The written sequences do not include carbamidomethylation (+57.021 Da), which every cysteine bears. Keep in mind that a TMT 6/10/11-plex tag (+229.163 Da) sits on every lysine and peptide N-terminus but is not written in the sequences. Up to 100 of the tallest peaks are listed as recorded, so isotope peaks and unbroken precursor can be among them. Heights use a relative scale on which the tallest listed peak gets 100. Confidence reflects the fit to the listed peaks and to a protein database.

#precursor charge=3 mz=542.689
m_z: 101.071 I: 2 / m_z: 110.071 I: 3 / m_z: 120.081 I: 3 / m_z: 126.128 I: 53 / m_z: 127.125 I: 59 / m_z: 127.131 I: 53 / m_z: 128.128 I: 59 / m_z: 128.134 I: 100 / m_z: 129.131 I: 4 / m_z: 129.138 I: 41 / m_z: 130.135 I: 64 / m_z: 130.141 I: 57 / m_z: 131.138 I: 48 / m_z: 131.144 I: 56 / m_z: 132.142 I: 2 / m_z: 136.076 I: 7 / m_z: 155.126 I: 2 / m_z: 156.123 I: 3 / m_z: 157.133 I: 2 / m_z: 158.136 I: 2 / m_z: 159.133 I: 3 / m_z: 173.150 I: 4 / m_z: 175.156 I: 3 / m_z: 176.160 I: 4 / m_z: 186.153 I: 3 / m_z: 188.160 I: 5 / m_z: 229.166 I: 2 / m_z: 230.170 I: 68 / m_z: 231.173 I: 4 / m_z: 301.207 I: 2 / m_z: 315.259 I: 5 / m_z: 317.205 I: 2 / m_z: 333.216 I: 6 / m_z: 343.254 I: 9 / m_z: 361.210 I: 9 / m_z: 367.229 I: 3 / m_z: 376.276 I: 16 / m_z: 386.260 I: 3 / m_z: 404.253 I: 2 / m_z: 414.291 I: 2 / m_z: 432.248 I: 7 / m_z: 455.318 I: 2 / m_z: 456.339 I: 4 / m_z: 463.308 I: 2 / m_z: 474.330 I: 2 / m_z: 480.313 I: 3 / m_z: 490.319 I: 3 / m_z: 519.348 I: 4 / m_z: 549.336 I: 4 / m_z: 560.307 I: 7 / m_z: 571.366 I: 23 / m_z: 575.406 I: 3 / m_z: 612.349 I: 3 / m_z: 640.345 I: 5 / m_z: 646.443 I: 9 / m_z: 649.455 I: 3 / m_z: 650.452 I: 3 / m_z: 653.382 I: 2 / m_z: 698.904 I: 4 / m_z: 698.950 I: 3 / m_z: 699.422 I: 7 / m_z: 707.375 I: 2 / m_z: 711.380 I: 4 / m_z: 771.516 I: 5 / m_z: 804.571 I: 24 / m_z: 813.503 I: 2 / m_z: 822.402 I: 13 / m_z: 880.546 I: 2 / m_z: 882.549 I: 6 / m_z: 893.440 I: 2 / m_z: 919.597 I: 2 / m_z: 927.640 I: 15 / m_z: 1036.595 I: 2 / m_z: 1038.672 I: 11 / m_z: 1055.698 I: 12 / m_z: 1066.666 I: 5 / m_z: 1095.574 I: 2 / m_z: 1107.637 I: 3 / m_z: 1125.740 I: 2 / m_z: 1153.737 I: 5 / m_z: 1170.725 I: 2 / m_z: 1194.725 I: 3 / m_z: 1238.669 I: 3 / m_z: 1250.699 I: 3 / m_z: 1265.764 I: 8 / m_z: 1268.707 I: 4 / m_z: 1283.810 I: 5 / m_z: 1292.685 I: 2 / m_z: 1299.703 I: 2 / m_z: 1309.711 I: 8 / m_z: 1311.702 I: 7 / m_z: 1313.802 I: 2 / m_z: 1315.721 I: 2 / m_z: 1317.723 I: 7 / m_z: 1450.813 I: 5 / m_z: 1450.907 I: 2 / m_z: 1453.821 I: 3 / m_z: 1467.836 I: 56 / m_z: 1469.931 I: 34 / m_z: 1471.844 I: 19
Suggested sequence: LLDQPKPK
Confidence: 0.99
Modifications: only the fixed ones | Intensity explained: 67% | Bonds covered: 6 of 7 | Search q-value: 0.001 | Species: Homo sapiens | Measured neutral mass: 1625.045 Da
Peak labels:
y1: 376.276
y4: 927.640
y5: 1055.698
y6: 1170.725
y7: 1283.810
b1: 343.254
b2: 456.339
b3: 571.366
b4: 699.422
b6: 1153.737
y2-H2O: 455.318
y5-NH3: 1038.672
a1: 315.259
a6: 1125.740
immonium Q: 101.071
intact tag: 230.170
reporter: 126.128
reporter: 127.125
reporter: 127.131
reporter: 128.128
reporter: 128.134
reporter: 129.131
reporter: 129.138
reporter: 130.135
reporter: 130.141
reporter: 131.138
reporter: 131.144
reporter 13C: 132.142
intact tag 13C: 231.173

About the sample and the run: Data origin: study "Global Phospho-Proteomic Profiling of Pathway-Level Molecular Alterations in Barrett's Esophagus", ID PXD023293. This one is from Homo sapiens. Conditions of this sample: material: esophageal biopsy; multiplexed: Barrett's esophagus, paired adjacent normal and non-Barrett's control biopsies. The digestion used trypsin. The mass spectrometer was Q Exactive HF-X. Peaks come from MaxQuant's processed lists, in which most multiply charged fragments are given as 1+.